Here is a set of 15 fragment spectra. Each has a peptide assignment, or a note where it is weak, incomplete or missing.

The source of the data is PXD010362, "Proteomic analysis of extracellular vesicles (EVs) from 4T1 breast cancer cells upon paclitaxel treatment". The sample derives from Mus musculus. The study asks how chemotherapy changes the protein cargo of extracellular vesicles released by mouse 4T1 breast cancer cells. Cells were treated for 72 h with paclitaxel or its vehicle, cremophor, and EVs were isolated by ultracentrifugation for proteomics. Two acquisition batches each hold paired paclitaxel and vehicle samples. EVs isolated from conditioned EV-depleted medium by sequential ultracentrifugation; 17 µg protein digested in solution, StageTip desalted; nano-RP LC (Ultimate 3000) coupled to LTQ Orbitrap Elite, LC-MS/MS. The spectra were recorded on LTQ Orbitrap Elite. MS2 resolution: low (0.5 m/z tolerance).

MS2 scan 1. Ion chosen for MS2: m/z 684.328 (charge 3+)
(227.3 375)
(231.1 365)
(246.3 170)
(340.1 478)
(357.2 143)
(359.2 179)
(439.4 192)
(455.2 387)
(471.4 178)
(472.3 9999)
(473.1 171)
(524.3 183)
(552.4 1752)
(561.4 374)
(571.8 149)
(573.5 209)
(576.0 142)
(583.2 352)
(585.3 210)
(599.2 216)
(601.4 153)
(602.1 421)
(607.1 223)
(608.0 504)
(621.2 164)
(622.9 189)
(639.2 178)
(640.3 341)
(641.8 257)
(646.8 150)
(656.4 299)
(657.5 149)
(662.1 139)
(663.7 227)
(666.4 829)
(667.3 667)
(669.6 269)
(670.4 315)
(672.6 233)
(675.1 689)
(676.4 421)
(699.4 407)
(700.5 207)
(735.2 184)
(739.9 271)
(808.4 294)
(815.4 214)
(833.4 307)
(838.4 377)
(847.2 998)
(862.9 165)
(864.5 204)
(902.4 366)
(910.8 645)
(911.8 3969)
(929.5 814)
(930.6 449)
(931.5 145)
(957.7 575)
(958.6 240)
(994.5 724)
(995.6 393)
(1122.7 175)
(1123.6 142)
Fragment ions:
472.3	y4
815.4	y7
672.6	y10 2+
552.4	b4
676.4	b9 2+
847.2	b12 2+
473.1	y4 isotope
Match: DYC[+57.0215]LRY[+79.9663]REDLDLVLK
Posterior probability: 0.55
Next best: DY[+79.9663]C[+57.0215]LRYREDLDLVLK (0.35)
From protein: Multidrug resistance-associated protein 1 (Abcc1, O35379) | Precursor neutral mass: 2049.962 Da

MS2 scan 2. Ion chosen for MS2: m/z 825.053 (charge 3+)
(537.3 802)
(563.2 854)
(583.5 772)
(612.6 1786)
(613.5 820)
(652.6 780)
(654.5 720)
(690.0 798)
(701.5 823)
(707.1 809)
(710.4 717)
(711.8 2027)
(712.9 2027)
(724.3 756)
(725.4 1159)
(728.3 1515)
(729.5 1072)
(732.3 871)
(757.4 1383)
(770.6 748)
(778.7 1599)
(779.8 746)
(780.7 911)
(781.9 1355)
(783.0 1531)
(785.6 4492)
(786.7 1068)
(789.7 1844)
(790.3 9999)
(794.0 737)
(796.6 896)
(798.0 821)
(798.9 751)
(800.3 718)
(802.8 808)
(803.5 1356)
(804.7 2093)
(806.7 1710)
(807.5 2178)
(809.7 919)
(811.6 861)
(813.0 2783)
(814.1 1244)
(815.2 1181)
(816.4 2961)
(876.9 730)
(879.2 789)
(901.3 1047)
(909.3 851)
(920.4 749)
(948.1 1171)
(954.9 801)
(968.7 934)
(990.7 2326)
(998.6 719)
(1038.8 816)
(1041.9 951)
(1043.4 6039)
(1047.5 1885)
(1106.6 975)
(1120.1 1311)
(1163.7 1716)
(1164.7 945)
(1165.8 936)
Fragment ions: none
Match: no confident match
Precursor neutral mass: 2472.137 Da

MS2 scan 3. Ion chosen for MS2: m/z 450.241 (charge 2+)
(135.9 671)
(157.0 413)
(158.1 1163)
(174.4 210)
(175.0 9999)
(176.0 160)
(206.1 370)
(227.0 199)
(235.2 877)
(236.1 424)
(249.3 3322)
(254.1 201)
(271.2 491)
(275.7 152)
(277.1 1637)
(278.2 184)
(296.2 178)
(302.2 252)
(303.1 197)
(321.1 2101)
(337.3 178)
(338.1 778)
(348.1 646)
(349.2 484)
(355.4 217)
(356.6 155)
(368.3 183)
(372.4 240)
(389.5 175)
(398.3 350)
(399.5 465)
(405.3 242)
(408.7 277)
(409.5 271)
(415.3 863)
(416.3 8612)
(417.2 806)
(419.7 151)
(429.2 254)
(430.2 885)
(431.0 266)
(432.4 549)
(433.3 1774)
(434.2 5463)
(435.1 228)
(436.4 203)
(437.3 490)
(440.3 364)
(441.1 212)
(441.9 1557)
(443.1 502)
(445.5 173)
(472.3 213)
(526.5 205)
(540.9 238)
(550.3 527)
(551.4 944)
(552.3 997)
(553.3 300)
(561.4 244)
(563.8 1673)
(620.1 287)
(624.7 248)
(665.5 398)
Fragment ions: none
Match: unknown
Precursor neutral mass: 898.467 Da

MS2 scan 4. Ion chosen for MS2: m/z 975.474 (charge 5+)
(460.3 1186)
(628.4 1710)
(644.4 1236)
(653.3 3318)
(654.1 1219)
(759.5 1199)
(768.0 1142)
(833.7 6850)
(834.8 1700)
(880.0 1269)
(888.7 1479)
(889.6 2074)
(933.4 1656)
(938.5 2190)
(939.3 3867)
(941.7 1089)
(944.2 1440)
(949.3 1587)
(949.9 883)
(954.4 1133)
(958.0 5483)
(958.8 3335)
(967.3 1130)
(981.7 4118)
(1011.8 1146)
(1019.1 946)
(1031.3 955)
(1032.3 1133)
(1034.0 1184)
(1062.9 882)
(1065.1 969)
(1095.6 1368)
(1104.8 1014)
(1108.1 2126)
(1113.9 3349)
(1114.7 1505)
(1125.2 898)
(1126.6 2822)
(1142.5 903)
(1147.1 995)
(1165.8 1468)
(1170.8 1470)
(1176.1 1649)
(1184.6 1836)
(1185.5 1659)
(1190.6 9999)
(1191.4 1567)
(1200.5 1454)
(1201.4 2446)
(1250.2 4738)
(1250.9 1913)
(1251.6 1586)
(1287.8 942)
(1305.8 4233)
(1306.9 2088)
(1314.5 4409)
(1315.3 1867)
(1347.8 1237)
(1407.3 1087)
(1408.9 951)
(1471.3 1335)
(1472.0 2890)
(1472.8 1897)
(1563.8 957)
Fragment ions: none
Match: no reliable match
Precursor neutral mass: 4872.334 Da

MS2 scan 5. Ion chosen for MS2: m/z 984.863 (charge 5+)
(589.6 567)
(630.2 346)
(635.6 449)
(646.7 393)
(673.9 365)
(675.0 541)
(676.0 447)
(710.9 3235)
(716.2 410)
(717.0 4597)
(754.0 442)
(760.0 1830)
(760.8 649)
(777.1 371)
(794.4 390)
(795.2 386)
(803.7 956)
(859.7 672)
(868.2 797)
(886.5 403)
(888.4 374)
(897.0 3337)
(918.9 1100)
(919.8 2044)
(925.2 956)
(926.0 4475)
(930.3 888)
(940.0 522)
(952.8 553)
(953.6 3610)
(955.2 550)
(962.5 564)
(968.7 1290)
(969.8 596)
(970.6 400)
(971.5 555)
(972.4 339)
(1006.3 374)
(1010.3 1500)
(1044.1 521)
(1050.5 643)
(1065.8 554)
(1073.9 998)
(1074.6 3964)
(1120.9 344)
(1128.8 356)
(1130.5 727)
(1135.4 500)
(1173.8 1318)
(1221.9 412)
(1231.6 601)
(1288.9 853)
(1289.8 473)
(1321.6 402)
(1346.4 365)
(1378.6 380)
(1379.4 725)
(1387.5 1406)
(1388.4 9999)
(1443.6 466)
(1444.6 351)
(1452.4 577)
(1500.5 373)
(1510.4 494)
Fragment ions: none
Match: unidentified
Precursor neutral mass: 4919.279 Da

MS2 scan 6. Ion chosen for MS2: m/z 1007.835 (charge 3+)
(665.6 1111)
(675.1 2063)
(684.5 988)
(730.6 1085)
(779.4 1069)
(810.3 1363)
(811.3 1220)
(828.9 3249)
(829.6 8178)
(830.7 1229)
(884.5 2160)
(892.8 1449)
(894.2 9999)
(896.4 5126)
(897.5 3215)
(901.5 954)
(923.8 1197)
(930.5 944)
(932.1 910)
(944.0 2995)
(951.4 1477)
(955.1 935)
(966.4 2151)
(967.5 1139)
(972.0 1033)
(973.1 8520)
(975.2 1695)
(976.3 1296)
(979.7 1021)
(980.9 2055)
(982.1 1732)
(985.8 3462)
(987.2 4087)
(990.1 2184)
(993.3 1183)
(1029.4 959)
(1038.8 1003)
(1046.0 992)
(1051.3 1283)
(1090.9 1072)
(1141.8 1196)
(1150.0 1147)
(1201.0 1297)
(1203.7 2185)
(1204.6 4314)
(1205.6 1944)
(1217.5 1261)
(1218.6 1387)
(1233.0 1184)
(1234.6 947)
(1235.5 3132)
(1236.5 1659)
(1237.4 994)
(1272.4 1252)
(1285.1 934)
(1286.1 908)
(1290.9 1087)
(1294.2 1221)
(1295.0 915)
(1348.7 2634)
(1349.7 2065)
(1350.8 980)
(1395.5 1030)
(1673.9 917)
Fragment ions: none
Match: unassigned
Precursor neutral mass: 3020.483 Da

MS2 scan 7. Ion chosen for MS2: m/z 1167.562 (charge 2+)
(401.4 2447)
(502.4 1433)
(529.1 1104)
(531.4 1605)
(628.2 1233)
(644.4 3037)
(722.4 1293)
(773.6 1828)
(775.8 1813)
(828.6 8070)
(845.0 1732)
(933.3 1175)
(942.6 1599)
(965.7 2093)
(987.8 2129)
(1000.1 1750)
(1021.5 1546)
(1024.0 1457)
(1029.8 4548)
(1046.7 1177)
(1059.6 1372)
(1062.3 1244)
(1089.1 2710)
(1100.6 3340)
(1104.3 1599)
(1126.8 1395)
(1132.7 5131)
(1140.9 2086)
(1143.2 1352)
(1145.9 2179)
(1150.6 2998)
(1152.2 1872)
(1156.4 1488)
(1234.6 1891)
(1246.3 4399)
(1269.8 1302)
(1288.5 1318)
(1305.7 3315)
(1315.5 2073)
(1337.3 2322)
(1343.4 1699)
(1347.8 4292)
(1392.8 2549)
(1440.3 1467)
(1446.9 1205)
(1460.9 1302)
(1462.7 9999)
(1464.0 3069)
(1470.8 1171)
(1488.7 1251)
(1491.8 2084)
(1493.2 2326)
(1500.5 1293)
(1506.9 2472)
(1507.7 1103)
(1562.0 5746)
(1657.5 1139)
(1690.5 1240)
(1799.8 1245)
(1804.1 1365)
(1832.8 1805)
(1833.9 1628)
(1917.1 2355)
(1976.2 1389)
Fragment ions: none
Match: no confident match
Precursor neutral mass: 2333.109 Da

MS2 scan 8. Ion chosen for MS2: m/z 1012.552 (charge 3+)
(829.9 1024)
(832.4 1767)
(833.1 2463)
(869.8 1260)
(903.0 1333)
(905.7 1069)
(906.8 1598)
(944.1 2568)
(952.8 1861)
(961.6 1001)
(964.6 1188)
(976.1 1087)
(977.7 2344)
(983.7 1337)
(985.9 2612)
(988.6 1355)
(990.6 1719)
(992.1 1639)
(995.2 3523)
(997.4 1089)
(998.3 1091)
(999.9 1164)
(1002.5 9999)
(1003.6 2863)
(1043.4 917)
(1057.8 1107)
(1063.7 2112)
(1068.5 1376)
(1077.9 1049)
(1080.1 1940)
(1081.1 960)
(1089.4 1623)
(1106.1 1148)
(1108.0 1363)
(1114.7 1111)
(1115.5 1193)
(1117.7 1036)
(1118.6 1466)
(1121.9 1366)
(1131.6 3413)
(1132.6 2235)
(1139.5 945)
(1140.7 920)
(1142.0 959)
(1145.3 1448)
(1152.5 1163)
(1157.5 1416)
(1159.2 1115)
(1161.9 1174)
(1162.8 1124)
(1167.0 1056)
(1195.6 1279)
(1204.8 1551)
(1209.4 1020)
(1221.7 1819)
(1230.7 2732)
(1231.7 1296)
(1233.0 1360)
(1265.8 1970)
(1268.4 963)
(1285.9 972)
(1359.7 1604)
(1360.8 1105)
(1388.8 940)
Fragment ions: none
Match: not identified
Precursor neutral mass: 3034.634 Da

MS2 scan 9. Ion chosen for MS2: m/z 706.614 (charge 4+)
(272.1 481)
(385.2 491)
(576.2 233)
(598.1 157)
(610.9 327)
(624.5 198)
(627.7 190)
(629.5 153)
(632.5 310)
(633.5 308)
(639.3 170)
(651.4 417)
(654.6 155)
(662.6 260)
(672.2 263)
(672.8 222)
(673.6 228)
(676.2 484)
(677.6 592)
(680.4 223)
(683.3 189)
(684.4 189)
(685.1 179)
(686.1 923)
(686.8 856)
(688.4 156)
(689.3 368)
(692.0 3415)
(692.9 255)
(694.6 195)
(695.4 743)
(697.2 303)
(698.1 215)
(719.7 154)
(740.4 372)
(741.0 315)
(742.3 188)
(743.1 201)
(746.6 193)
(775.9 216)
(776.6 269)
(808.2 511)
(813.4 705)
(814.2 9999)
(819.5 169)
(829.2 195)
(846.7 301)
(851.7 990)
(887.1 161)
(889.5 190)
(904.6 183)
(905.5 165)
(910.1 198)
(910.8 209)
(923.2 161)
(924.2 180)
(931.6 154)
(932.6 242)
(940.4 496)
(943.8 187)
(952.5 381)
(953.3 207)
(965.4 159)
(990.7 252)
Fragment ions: none
Match: not identified
Precursor neutral mass: 2822.427 Da

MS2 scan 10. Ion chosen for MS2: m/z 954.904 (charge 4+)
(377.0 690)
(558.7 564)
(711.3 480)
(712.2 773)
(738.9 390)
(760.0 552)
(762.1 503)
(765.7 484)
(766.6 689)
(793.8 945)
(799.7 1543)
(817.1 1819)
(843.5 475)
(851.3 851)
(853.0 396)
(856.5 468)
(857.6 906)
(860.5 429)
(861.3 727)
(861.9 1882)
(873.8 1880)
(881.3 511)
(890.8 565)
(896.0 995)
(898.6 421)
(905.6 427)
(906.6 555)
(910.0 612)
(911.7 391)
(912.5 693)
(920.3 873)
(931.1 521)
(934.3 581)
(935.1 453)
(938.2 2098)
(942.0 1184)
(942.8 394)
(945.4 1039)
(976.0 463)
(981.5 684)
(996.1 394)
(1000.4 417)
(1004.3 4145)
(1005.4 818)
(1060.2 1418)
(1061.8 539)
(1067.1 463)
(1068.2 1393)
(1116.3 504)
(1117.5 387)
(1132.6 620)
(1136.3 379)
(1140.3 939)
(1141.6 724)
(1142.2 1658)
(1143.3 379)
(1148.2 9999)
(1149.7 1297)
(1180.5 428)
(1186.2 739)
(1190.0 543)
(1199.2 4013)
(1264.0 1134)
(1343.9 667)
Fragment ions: none
Match: no peptide assigned
Precursor neutral mass: 3815.587 Da

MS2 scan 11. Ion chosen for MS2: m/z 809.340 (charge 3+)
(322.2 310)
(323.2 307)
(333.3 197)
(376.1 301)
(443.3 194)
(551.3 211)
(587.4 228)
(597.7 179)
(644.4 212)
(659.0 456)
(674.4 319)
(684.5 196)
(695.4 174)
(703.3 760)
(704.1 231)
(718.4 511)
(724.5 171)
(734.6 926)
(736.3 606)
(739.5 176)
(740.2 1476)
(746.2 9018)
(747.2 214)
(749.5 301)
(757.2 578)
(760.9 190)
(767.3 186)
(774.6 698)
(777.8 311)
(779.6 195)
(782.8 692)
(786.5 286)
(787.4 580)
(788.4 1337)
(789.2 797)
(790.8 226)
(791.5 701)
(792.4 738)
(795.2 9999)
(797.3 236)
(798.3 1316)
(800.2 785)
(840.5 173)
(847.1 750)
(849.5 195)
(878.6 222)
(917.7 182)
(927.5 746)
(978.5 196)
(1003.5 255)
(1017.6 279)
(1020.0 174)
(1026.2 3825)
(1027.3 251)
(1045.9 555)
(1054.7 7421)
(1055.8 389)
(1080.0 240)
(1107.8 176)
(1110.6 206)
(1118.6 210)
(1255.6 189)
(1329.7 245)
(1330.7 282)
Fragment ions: none
Match: unknown
Precursor neutral mass: 2424.998 Da

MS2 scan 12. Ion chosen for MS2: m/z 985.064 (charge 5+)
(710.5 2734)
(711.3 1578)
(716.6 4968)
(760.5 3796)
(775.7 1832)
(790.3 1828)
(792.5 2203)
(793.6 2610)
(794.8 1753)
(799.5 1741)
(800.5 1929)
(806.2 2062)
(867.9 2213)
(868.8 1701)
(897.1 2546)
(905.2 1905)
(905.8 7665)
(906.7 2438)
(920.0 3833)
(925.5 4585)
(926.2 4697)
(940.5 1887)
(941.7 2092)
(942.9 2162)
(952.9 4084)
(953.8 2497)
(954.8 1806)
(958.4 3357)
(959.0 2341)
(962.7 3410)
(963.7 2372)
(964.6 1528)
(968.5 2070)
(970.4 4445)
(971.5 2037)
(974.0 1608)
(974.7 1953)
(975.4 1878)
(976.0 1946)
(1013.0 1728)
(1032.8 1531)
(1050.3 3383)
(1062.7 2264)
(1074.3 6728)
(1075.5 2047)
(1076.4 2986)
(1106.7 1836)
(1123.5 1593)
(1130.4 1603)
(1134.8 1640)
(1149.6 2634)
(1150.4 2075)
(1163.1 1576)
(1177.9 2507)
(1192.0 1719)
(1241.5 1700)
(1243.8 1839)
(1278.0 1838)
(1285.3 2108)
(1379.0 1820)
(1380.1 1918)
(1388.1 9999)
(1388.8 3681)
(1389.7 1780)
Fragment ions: none
Match: unidentified
Precursor neutral mass: 4920.284 Da

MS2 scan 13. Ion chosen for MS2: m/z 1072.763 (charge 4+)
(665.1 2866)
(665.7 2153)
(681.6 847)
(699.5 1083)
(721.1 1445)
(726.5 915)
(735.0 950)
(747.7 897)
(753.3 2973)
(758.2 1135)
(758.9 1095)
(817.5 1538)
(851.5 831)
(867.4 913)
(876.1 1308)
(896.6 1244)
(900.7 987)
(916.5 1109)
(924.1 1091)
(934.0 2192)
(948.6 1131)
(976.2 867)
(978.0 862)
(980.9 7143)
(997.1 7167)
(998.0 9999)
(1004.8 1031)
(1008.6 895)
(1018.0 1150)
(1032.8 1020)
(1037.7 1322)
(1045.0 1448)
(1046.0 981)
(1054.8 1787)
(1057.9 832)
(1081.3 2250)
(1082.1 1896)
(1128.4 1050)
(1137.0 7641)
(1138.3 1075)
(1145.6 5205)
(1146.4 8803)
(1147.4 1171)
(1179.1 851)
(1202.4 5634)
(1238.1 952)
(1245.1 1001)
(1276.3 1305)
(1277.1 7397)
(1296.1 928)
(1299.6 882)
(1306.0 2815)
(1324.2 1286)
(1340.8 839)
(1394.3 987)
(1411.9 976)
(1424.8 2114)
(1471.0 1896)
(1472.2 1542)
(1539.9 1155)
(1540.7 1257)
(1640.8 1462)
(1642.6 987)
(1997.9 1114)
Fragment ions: none
Match: unknown
Precursor neutral mass: 4287.023 Da

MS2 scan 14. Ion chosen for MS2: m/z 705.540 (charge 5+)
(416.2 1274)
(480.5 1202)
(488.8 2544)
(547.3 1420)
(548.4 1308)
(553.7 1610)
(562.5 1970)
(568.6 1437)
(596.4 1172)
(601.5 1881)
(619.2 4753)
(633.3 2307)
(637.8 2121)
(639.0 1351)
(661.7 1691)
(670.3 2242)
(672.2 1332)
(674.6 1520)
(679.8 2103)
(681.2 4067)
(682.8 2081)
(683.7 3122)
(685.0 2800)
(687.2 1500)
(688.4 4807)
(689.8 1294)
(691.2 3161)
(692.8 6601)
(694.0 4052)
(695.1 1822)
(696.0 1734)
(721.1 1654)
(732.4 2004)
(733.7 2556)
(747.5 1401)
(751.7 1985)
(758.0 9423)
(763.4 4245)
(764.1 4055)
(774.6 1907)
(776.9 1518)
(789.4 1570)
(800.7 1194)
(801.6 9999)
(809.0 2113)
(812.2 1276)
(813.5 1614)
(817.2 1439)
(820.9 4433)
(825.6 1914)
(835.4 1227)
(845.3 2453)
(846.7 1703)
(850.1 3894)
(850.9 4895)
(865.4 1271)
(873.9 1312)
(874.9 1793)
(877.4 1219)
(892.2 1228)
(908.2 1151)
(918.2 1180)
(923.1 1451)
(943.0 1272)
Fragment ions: none
Match: unassigned
Precursor neutral mass: 3522.664 Da

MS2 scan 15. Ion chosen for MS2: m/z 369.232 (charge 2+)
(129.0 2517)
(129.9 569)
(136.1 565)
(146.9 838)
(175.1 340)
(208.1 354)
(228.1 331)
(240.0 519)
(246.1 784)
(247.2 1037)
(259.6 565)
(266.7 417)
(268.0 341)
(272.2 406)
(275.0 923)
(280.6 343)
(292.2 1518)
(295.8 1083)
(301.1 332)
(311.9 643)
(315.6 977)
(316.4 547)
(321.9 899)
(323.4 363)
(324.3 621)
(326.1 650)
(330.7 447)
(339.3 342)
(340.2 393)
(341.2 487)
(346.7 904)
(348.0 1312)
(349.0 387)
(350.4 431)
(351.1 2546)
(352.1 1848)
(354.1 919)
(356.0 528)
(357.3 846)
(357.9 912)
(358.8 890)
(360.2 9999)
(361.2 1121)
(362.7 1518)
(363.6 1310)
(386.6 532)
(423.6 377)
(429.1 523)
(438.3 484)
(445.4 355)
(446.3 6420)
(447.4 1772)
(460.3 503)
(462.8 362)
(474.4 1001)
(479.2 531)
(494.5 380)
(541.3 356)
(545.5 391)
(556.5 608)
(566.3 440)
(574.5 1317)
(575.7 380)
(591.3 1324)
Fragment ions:
146.9	y1
591.3	b6
129.0	y1-H2O
360.2	prec-H2O 2+
Match: [+42.0106]-LPVAAPK
Posterior probability: 0.90
Monoisotopic mass: 736.4483 Da | From protein: Titin (Ttn, A2ASS6) | Precursor neutral mass: 736.449 Da | Residues whose order the peaks leave open: L1-P6